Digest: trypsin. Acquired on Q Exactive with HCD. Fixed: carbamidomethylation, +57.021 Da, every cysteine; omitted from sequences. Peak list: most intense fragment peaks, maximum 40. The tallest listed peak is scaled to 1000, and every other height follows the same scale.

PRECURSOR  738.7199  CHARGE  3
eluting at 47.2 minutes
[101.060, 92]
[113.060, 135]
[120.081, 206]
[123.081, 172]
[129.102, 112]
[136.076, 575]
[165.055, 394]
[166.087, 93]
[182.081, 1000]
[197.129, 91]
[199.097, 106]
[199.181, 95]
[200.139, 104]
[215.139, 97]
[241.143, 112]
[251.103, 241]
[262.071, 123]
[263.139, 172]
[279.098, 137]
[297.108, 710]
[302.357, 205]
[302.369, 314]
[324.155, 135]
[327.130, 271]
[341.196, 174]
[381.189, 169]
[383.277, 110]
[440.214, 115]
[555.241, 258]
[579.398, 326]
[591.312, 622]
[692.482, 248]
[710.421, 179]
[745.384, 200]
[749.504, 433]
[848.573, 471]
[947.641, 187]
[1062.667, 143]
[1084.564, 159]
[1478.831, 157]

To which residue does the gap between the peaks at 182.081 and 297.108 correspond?
Between the peaks lies a gap of 115.027, matching aspartate (D), for which the residue mass is 115.027.

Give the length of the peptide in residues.
The peptide is 20 residues long.

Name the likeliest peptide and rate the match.
LRIPVIGVVDTNNSPDNIDY (0.99)

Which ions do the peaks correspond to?
136.076 [Y immonium], 182.081 [y1], 197.129 [int(PV)], 279.098 [y2-18], 297.108 [y2], 327.130 [int(PDN)], 383.277 [b3], 440.214 [int(PDNI)], 555.241 [int(PDNID)], 579.398 [b5], 692.482 [b6], 749.504 [b7], 848.573 [b8], 947.641 [b9], 1062.667 [b10], 1478.831 [b14]

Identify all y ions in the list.
y1 and y2.

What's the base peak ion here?
The peak at m/z 182.081 comes from y1, that is, the last residue (Y), charge 1+.

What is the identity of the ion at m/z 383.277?
m/z 383.277: b3, the first 3 residues (LRI), charge 1+.

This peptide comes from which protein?
Small ribosomal subunit protein uS2 (rpsB, Q5ZUS8), residues 179 to 198.